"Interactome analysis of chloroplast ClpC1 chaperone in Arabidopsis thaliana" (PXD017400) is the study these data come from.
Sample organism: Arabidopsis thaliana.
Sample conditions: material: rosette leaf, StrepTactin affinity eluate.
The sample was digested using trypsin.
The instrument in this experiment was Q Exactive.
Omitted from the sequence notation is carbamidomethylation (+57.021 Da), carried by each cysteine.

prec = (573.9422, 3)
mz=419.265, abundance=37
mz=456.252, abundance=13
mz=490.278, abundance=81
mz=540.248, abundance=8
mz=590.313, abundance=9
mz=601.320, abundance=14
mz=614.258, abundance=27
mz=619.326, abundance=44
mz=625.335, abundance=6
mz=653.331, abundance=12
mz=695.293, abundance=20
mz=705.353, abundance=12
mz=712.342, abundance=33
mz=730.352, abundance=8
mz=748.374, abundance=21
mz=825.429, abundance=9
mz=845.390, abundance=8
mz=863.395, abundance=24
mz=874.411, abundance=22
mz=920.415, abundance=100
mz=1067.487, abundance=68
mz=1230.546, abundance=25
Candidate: ALAAYYFGS(fo)EEAMIR (40%)
Measured neutral mass: 1718.805 Da
Peak labels:
* 490.278 = y4
* 601.320 = y5-H2O
* 619.326 = y5
* 625.335 = a6
* 653.331 = b6
* 730.352 = y6-H2O
* 748.374 = y6
* 845.390 = y7-H2O
* 863.395 = y7
* 920.415 = y8
* 1067.487 = y9
* 1230.546 = b11